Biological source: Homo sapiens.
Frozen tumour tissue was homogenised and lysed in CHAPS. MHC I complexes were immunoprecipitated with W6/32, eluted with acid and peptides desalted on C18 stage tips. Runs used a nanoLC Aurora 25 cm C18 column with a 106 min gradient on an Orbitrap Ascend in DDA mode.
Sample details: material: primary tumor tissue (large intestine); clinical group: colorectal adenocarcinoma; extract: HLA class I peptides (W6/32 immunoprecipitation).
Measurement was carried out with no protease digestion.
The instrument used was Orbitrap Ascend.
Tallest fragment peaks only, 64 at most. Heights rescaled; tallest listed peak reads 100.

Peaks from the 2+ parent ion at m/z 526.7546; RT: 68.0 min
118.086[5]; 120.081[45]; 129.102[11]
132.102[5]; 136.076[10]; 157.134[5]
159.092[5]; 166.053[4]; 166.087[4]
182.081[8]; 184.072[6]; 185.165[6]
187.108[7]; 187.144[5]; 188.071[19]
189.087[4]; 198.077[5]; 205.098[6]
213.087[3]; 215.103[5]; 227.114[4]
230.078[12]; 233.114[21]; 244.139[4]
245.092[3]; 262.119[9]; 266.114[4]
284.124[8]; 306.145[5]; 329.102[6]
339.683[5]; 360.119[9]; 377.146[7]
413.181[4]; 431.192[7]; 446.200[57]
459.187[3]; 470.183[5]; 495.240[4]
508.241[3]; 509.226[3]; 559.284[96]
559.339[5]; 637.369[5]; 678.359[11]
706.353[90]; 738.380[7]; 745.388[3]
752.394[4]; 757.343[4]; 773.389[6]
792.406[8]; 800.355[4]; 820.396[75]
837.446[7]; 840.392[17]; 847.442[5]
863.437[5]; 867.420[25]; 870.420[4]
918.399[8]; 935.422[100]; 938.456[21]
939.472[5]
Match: SRSDIFNDV
Est. probability: 0.99
Modified residues: none; Share of listed intensity explained: 65%; Bonds covered: 6 of 8; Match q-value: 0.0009; Protein match: G-protein coupled receptor-associated protein LMBRD2 (LMBRD2, Q68DH5); Precursor neutral mass: 1051.495 Da; Order not shown by the fragments: S1-R2, S3-D4
Annotated peaks:
118.086[5] <y1>; 120.081[45] <F immonium>; 129.102[11] <n/a>
132.102[5] <n/a>; 136.076[10] <n/a>; 157.134[5] <n/a>
159.092[5] <n/a>; 166.053[4] <n/a>; 166.087[4] <n/a>
182.081[8] <n/a>; 184.072[6] <n/a>; 185.165[6] <n/a>
187.108[7] <n/a>; 187.144[5] <n/a>; 188.071[19] <n/a>
189.087[4] <n/a>; 198.077[5] <n/a>; 205.098[6] <n/a>
213.087[3] <n/a>; 215.103[5] <y2-18>; 227.114[4] <b2-17>
230.078[12] <int ND>; 233.114[21] <y2>; 244.139[4] <b2>
245.092[3] <n/a>; 262.119[9] <int FN>; 266.114[4] <n/a>
284.124[8] <n/a>; 306.145[5] <n/a>; 329.102[6] <n/a>
339.683[5] <n/a>; 360.119[9] <n/a>; 377.146[7] <int FND>
413.181[4] <n/a>; 431.192[7] <n/a>; 446.200[57] <b4>
459.187[3] <n/a>; 470.183[5] <n/a>; 495.240[4] <n/a>
508.241[3] <n/a>; 509.226[3] <n/a>; 559.284[96] <b5>
559.339[5] <n/a>; 637.369[5] <n/a>; 678.359[11] <a6>
706.353[90] <b6>; 738.380[7] <n/a>; 745.388[3] <n/a>
752.394[4] <n/a>; 757.343[4] <n/a>; 773.389[6] <n/a>
792.406[8] <a7>; 800.355[4] <n/a>; 820.396[75] <b7>
837.446[7] <n/a>; 840.392[17] <n/a>; 847.442[5] <n/a>
863.437[5] <n/a>; 867.420[25] <n/a>; 870.420[4] <n/a>
918.399[8] <b8-17>; 935.422[100] <b8>; 938.456[21] <n/a>
939.472[5] <n/a>